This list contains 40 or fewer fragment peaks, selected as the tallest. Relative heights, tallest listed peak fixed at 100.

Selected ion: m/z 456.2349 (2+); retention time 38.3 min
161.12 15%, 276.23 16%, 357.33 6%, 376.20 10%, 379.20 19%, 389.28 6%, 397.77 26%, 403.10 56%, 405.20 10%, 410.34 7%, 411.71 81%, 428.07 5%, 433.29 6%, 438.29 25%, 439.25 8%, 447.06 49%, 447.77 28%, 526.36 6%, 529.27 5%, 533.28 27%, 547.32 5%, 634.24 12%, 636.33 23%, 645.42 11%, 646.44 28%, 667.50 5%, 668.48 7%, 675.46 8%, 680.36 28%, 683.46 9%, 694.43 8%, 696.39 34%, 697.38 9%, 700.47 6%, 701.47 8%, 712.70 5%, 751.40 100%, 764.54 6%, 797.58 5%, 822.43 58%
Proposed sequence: FKEQFAAA (prob. 0.99)
PTMs: none; Matched intensity: 56%; Backbone bonds with an ion: 7 of 7; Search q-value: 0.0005; Species: Bacillus subtilis; Specificity: one end was not made by the enzyme; Order taken from the database: none
Matched peaks:
b6+: 751.40
b7++: 411.71
b7+: 822.43
p-H2O++: 447.06
b5+: 680.36
b4+: 533.28
y6+: 636.33
y4+: 379.20
b2+: 276.23
y2+: 161.12
b6++: 376.20
b3+: 405.20
y7+: 764.54

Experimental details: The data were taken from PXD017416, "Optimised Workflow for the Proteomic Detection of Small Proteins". Origin (species): Bacillus subtilis subsp. subtilis str. 168. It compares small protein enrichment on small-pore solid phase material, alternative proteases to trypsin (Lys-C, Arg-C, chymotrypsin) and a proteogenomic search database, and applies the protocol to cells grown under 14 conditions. The sample: strain: 168 trp+; material: cells; extract: trypsin digest; method: LTQ Orbitrap Elite, CID. Proteins were cut into peptides with trypsin. Fragment ions were generated by CID. Low-resolution MS/MS; allow 0.5 m/z on fragment masses.